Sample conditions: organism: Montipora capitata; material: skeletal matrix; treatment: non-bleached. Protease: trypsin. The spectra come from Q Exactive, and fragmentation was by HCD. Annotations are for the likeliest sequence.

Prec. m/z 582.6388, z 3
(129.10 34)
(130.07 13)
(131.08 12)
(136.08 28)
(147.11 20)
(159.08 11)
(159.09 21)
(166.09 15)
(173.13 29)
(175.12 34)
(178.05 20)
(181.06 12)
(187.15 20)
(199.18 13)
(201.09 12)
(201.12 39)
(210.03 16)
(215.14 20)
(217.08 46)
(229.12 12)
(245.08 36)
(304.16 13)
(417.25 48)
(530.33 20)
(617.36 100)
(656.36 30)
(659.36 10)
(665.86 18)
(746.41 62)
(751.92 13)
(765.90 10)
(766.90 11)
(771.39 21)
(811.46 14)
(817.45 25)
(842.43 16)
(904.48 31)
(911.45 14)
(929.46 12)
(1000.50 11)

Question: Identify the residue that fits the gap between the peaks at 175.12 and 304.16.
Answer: For a gap of 129.04, the match is glutamate (E), with residue mass 129.04.

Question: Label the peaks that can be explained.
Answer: int(AS-CO) (131.08), int(AS) (159.08), int(SL-CO) (173.13), y1+ (175.12), int(AE) (201.09), int(SL) (201.12), a2+ (217.08), b2+ (245.08), y2+ (304.16), y3+ (417.25), y4+ (530.33), y5+ (617.36), y12++ (659.36), y6+ (746.41), b7+ (771.39), y7+ (817.45), b8+ (842.43), y8+ (904.48), b9-H2O+ (911.45), b9+ (929.46), b10+ (1000.50)

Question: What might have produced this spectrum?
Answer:
- DELAKDVASAESLLER, probability 0.99

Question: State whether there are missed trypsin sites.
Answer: The peptide has 1, after K5.

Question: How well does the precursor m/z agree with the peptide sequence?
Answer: Theoretical m/z 582.6354; mass error +5.9 ppm.

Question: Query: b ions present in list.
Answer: b2, b7, b8, b9 and b10.